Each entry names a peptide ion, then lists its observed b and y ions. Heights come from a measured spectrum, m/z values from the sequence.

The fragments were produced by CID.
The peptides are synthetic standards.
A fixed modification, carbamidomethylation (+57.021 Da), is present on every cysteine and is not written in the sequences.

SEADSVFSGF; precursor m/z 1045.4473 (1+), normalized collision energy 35
403.1460  30 <b4>
457.2082  25 <y4>
490.1780  17 <b5>
556.2766  17 <y5>
589.2464  100 <b6>
643.3086  22 <y6>
736.3148  52 <b7>
758.3356  14 <y7>
823.3469  88 <b8>
829.3727  37 <y8>
880.3683  88 <b9>

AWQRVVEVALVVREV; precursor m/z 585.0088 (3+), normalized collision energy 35
247.1288  4 <y2>
301.1870  1 <y5++>
321.1795  1 <b5++>
357.7291  6 <y6++>
370.7137  2 <b6++>
386.1823  1 <b3>
393.2476  2 <y7++>
403.2299  22 <y3>
435.2350  3 <b7++>
442.7818  4 <y8++>
484.7693  20 <b8++>
502.2984  64 <y4>
507.3031  6 <y9++>
520.2878  76 <b9++>
542.2834  6 <b4>
556.8373  21 <y10++>
576.8298  58 <b10++>
601.3668  52 <y5>
626.3641  95 <b11++>
641.3518  3 <b5>
675.8983  36 <b12++>
684.4221  2 <y12++>
714.4509  26 <y6>
740.4202  4 <b6>
748.4514  4 <y13++>
753.9488  90 <b13++>
785.4880  7 <y7>
818.4701  100 <b14++>
841.4910  1 <y14++>
869.4628  4 <b7>
968.5312  3 <b8>
1013.5990  1 <y9>
1039.5684  8 <b9>
1152.6523  2 <b10>

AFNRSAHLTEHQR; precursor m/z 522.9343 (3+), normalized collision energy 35
175.1190  4 <y1>
219.1128  1 <b2>
220.6219  4 <y3++>
303.1775  9 <y2>
335.6670  7 <y5++>
392.6961  96 <b7++>
440.2365  31 <y3>
449.2381  57 <b8++>
460.7385  13 <y7++>
489.2568  6 <b4>
496.2570  6 <y8++>
499.7620  32 <b9++>
539.7731  3 <y9++>
564.2833  13 <b10++>
569.2791  29 <y4>
576.2889  4 <b5>
617.8236  3 <y10++>
632.8127  7 <b11++>
647.3260  22 <b6>
670.3267  100 <y5>
674.8451  12 <y11++>
696.8420  13 <b12++>
748.3793  3 <y12++>
783.4108  32 <y6>
784.3849  50 <b7>
897.4689  1 <b8>
1127.5592  1 <b10>

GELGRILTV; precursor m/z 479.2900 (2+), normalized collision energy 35
187.0713  12 <b2>
219.1339  57 <y2>
300.1554  10 <b3>
313.6847  3 <b6++>
332.2180  5 <y3>
370.2267  4 <b7++>
386.2580  70 <y7++>
420.7505  59 <b8++>
445.3021  3 <y4>
450.7793  12 <y8++>
513.2780  7 <b5>
601.4032  3 <y5>
626.3621  13 <b6>
658.4246  40 <y6>
739.4461  100 <b7>
771.5087  26 <y7>
840.4938  21 <b8>

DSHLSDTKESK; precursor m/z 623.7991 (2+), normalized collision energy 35
234.1448  7 <y2>
340.1252  11 <b3>
363.1874  7 <y3>
378.6616  2 <b7++>
442.7090  3 <b8++>
453.2092  10 <b4>
454.2402  5 <y8++>
491.2824  5 <y4>
507.2303  7 <b9++>
522.7697  34 <y9++>
540.2413  5 <b5>
550.7463  11 <b10++>
566.2856  36 <y10++>
592.3301  100 <y5>
655.2682  7 <b6>
707.3570  7 <y6>
756.3159  18 <b7>
794.3890  25 <y7>
884.4108  3 <b8>
907.4731  11 <y8>
1013.4534  11 <b9>
1100.4855  7 <b10>

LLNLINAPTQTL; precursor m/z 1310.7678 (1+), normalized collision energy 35
454.3024  4 <b4>
559.3086  95 <y5>
567.3865  5 <b5>
630.3457  47 <y6>
681.4294  4 <b6>
744.3887  54 <y7>
752.4665  100 <b7>
849.5193  3 <b8>
857.4727  11 <y8>
950.5670  11 <b9>
970.5568  8 <y9>
1078.6255  72 <b10>
1084.5997  18 <y10>
1179.6732  90 <b11>
1197.6837  4 <y11>

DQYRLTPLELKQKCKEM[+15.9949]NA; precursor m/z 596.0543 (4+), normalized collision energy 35
244.0928  5 <b2>
282.1323  1 <b4++>
389.1981  12 <b6++>
407.1561  2 <b3>
422.5495  4 <y10+++>
437.7245  3 <b7++>
480.1759  2 <y4>
494.2665  4 <b8++>
503.2584  1 <y12+++>
512.7311  2 <y8++>
535.6093  75 <y13+++>
538.6385  3 <b13+++>
558.7878  7 <b9++>
563.2573  13 <b4>
569.2919  5 <y14+++>
576.7786  7 <y9++>
615.3299  1 <b10++>
633.3207  9 <y10++>
634.6804  2 <b15+++>
659.0203  5 <y16+++>
676.3413  8 <b5>
677.6946  5 <b16+++>
697.8420  25 <y11++>
713.3748  17 <y17+++>
726.7064  4 <b17+++>
743.4066  2 <b12++>
754.3840  13 <y12++>
756.0609  5 <y18+++>
764.7207  14 <b18+++>
768.3015  2 <y6>
777.3890  26 <b6>
802.9104  100 <y13++>
807.4541  2 <b13++>
853.4342  3 <y14++>

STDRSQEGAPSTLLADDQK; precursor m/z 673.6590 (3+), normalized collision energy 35
275.1714  5 <y2>
390.1983  8 <y3>
401.7189  2 <y7++>
402.6778  1 <b7++>
431.1885  2 <b8++>
452.2427  5 <y8++>
460.2150  1 <b4>
466.7070  39 <b9++>
505.2253  24 <y4>
515.2334  5 <b10++>
544.2852  100 <y10++>
558.7495  7 <b11++>
576.2624  39 <y5>
579.8037  3 <y11++>
608.3144  1 <y12++>
609.2733  11 <b12++>
665.8153  28 <b13++>
689.3464  42 <y6>
722.3574  54 <b14++>
757.8759  35 <b15++>
802.4305  11 <y7>
804.3483  4 <b7>
815.3893  15 <b16++>
861.3697  2 <b8>
872.9028  6 <b17++>
903.4782  6 <y8>
932.4068  62 <b9>
936.9321  9 <b18++>
990.5102  3 <y9>
1087.5630  26 <y10>

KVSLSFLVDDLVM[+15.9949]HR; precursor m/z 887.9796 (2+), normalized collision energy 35
312.1779  10 <y2>
428.2867  5 <b4>
459.2133  25 <y3>
515.3188  10 <b5>
558.2817  15 <y4>
662.3872  20 <b6>
671.3657  65 <y5>
674.3399  10 <y11++>
730.8820  10 <y12++>
774.3979  70 <y13++>
775.4713  50 <b7>
786.3927  100 <y6>
823.9322  35 <y14++>
874.5397  35 <b8>
901.4196  70 <y7>
989.5666  80 <b9>
1000.4880  95 <y8>
1104.5935  60 <b10>
1113.5721  65 <y9>
1217.6776  15 <b11>
1260.6405  50 <y10>
1316.7460  35 <b12>
1347.6726  45 <y11>
1460.7566  10 <y12>
1463.7814  10 <b13>
1547.7887  15 <y13>
1600.8403  20 <b14>

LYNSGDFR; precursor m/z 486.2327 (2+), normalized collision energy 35
277.1547  56 <b2>
322.1874  50 <y2>
348.1590  4 <y6++>
391.1976  16 <b3>
429.6907  6 <y7++>
437.2143  4 <y3>
494.2358  25 <y4>
535.2511  1 <b5>
581.2678  43 <y5>
650.2780  21 <b6>
695.3107  100 <y6>
858.3741  12 <y7>